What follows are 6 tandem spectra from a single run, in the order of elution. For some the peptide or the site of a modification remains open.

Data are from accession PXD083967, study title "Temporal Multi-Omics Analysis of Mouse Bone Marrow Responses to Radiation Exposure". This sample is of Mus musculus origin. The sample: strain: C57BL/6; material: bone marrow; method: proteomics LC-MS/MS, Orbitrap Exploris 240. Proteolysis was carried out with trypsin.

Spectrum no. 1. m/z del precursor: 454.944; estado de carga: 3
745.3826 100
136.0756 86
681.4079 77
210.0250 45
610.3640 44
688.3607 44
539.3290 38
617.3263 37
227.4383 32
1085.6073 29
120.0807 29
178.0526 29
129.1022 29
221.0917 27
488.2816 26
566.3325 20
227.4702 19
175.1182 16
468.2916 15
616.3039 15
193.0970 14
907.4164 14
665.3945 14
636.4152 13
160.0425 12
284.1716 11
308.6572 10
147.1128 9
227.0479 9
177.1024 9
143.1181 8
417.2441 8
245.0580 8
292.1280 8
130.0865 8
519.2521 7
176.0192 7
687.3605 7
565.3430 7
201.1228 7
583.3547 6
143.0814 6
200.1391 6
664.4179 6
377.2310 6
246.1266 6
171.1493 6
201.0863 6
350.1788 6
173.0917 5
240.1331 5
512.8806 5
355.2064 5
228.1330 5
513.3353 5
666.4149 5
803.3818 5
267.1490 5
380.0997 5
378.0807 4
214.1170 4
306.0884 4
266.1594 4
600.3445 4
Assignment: QKVVAGVAAALAHK - very strong, 99%
What each peak is: 147.11 (y1), 284.17 (y2), 355.21 (y3), 468.29 (y4), 539.33 (y5), 610.36 (y6), 681.41 (y7), 583.35 (b6), 377.23 (b8^2), 129.10 (y1-18), 130.09 (y1-17), 266.16 (y2-18), 267.15 (y2-17), 240.13 (b2-17), 120.08 (b2-18^2), 565.34 (b6-18), 566.33 (b6-17), 664.42 (b7-18), 665.39 (b7-17), 600.34 (b13-17^2), 214.12 (int AAA), 228.13 (int VAG)

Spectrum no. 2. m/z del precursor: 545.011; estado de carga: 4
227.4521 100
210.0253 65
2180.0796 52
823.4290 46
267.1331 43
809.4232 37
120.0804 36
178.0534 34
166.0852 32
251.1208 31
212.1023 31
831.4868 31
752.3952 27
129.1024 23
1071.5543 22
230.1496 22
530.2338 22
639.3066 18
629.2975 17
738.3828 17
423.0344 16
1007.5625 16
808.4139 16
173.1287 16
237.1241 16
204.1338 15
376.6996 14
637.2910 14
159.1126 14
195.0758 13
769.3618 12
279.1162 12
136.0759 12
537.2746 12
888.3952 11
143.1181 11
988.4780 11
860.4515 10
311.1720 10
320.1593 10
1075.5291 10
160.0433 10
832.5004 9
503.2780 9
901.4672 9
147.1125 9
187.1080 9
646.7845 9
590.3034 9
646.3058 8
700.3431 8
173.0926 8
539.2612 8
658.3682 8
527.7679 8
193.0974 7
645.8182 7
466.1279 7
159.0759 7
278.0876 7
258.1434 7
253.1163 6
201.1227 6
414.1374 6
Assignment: HTFSGVASVESSSGE[+57.0215]AFHVGK - moderate, 70%
What each peak is: 147.11 (y1), 204.13 (y2), 658.37 (y6), 901.47 (y8), 988.48 (y9), 1075.53 (y10), 646.31 (y12^2), 530.23 (b5), 629.30 (b6), 700.34 (b7), 129.10 (y1-18), 187.11 (y2-17), 637.29 (y12-18^2), 769.36 (b8-18), 120.08 (immonium F)

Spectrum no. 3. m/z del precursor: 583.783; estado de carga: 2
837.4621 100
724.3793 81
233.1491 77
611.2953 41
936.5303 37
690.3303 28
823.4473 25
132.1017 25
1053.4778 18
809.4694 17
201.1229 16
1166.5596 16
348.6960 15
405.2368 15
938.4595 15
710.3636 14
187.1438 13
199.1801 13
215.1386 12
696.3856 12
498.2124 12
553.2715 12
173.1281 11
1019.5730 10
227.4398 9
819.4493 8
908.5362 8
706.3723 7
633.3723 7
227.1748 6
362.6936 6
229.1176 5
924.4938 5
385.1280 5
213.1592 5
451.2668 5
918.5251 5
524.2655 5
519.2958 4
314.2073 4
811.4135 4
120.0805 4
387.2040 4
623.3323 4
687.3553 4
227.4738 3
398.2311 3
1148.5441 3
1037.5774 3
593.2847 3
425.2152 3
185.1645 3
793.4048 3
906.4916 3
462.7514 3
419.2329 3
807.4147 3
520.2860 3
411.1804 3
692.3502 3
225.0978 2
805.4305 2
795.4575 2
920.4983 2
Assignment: IDTFHQYSR - moderate, 65%
What each peak is: 425.22 (y3), 553.27 (y4), 690.33 (y5), 938.46 (y7), 1053.48 (y8), 229.12 (b2), 201.12 (a2), 1166.56 (p), 120.08 (immonium F)

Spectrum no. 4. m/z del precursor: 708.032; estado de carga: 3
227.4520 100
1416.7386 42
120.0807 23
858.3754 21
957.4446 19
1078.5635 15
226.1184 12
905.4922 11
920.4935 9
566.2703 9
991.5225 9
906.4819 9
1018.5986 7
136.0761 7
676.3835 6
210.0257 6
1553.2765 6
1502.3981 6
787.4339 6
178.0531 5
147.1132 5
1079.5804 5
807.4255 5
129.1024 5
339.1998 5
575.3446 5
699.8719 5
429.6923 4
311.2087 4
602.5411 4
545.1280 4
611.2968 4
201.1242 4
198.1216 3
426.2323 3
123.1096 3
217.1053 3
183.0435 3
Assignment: [+57.0215]-GHSNIYEVFLTQTVDTLK - very weak, 25%; else GH[+57.0215]SNIYEVFLTQTVDTLK - very weak, 10%
What each peak is under the best match: 147.11 (y1), 575.34 (y5), 676.38 (y6), 905.49 (y8), 566.27 (b5), 858.38 (b7), 429.69 (b7^2), 957.44 (b8), 129.10 (y1-18), 120.08 (immonium F), 136.08 (immonium Y)

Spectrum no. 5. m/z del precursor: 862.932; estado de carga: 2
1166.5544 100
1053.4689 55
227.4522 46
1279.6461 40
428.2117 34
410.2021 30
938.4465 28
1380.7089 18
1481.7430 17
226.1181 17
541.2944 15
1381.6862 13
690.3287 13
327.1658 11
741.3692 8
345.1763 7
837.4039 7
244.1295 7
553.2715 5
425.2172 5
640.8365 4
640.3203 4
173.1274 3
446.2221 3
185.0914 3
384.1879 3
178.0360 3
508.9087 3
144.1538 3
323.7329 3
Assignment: [+43.0058]-SITTIIDTFHQYSR - strong, 85%
What each peak is: 425.22 (y3), 553.27 (y4), 690.33 (y5), 837.40 (y6), 938.45 (y7), 1053.47 (y8), 1166.55 (y9), 1279.65 (y10), 640.32 (y10^2), 1380.71 (y11), 1481.74 (y12), 741.37 (y12^2), 244.13 (b2), 345.18 (b3), 446.22 (b4), 226.12 (b2-18), 327.17 (b3-18), 428.21 (b4-18), 541.29 (b5-18)

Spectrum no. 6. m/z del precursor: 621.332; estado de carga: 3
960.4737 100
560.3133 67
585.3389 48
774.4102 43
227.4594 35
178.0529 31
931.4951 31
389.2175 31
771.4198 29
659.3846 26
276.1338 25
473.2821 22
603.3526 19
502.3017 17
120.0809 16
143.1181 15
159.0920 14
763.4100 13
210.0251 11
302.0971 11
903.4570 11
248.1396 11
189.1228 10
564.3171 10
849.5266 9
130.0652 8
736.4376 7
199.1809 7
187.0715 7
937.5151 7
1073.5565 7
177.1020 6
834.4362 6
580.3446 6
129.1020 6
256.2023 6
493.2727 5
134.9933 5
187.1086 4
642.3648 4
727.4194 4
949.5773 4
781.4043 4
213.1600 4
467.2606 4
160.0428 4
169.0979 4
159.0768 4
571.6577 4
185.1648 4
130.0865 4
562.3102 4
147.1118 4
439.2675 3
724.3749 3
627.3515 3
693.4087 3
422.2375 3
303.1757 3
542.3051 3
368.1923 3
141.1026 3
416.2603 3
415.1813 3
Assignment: [+57.0215]-FALITWIGEDVSGLQR - moderate, 75%
What each peak is: 303.18 (y2), 416.26 (y3), 473.28 (y4), 560.31 (y5), 659.38 (y6), 774.41 (y7), 903.46 (y8), 960.47 (y9), 1073.56 (y10), 276.13 (b2), 389.22 (b3), 502.30 (b4), 603.35 (b5), 542.31 (y5-18), 585.34 (b5-18), 771.42 (b6-18), 177.10 (a1), 248.14 (a2), 931.50 (p^2), 159.08 (int GE-28), 169.10 (int VS-18), 187.07 (int GE), 187.11 (int VS), 302.10 (int GED), 415.18 (int IGED), 120.08 (immonium F), 159.09 (immonium W)